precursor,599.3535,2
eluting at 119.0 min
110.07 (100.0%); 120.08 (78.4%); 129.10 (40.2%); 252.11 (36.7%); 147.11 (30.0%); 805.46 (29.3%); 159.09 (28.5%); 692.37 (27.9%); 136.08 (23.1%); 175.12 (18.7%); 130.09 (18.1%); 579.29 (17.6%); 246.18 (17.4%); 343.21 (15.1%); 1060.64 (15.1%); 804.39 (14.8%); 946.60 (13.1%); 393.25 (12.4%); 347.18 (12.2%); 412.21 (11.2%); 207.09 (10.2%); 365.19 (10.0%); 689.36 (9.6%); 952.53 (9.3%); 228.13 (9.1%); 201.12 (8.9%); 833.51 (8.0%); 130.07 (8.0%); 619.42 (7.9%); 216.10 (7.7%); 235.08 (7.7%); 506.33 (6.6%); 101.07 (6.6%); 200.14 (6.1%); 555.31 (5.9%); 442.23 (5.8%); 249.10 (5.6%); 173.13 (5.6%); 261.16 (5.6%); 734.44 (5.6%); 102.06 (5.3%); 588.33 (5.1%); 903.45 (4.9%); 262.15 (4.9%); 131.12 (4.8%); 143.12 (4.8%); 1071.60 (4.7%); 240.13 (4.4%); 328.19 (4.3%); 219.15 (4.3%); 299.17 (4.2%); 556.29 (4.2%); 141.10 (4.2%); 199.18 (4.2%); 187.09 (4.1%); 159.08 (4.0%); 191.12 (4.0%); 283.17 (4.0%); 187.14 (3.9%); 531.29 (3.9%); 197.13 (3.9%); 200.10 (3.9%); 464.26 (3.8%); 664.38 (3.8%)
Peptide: HNIVDILFVK - 99%
Share of listed intensity explained: 67%
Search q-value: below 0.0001
Protein: Metal transporter CNNM1 (Cnnm1, Q0GA42)
Location: 473-482
Taxon: Mus musculus
Neutral mass: 1196.692 Da
Labelled peaks:
147.11 → y1
246.18 → y2
393.25 → y3
506.33 → y4
619.42 → y5
734.44 → y6
833.51 → y7
946.60 → y8
1060.64 → y9
252.11 → b2
365.19 → b3
464.26 → b4
579.29 → b5
692.37 → b6
805.46 → b7
952.53 → b8
129.10 → y1-H2O
130.09 → y1-NH3
235.08 → b2-NH3
347.18 → b3-H2O
664.38 → a6
200.14 → internal NI-CO
228.13 → internal NI
261.16 → internal LF
328.19 → internal IVD
442.23 → internal NIVD
110.07 → Imm-H
120.08 → Imm-F

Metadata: The origin of the sample is Mus musculus. The enzyme used for digestion was trypsin.